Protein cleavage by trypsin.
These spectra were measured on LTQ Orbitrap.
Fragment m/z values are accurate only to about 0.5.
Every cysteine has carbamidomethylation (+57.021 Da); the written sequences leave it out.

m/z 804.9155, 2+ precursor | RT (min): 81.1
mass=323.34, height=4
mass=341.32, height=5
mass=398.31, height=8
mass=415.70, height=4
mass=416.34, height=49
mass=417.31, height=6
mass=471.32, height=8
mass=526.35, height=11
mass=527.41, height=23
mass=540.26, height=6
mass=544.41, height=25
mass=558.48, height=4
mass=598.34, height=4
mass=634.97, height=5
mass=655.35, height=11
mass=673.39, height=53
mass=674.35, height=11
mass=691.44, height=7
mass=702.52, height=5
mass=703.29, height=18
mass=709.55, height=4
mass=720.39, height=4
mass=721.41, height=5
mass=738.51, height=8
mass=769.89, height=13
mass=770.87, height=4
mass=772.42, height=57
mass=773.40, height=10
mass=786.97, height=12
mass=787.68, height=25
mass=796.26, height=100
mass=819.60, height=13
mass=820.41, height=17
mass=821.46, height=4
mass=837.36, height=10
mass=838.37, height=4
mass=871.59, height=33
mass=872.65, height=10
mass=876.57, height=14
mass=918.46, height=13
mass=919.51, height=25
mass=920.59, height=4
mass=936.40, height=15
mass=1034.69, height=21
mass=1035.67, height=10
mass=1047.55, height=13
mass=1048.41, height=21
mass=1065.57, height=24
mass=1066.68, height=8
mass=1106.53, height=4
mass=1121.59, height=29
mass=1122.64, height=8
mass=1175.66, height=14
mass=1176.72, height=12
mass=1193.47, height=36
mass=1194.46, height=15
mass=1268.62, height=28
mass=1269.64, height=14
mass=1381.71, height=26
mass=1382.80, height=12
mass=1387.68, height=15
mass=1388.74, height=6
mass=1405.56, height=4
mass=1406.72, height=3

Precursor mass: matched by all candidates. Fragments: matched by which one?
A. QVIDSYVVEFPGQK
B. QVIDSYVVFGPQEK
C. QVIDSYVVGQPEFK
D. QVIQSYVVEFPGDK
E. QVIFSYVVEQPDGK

Answer: E
b and y ions that find a matching peak: 6 for A, 7 for B, 6 for C, 8 for D and 18 for E.

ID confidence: 0.99
Fragment assignments: 416.34 is y4, 544.41 is y5, 673.39 is y6, 772.42 is y7, 871.59 is y8, 1034.69 is y9, 1121.59 is y10, 1268.62 is y11, 634.97 is y11^2, 1381.71 is y12, 691.44 is y12^2, 341.32 is b3, 738.51 is b6, 837.36 is b7, 936.40 is b8, 1065.57 is b9, 1193.47 is b10, 1405.56 is b12, 398.31 is y4-H2O, 526.35 is y5-H2O, 527.41 is y5-NH3, 655.35 is y6-H2O, 323.34 is b3-H2O, 471.32 is b4-NH3, 558.48 is b5-NH3, 720.39 is b6-H2O, 721.41 is b6-NH3, 819.60 is b7-H2O, 820.41 is b7-NH3, 918.46 is b8-H2O, 919.51 is b8-NH3, 1047.55 is b9-H2O, 1175.66 is b10-H2O, 1387.68 is b12-H2O, 796.26 is prec-H2O^2, 417.31 is y4+i, 674.35 is y6+i, 773.40 is y7+i, 821.46 is b7-NH3+i, 838.37 is b7+i, 872.65 is y8+i, 920.59 is b8-NH3+i, 1035.67 is y9+i, 1066.68 is b9+i, 1122.64 is y10+i, 1194.46 is b10+i, 1269.64 is y11+i, 1382.80 is y12+i, 1406.72 is b12+i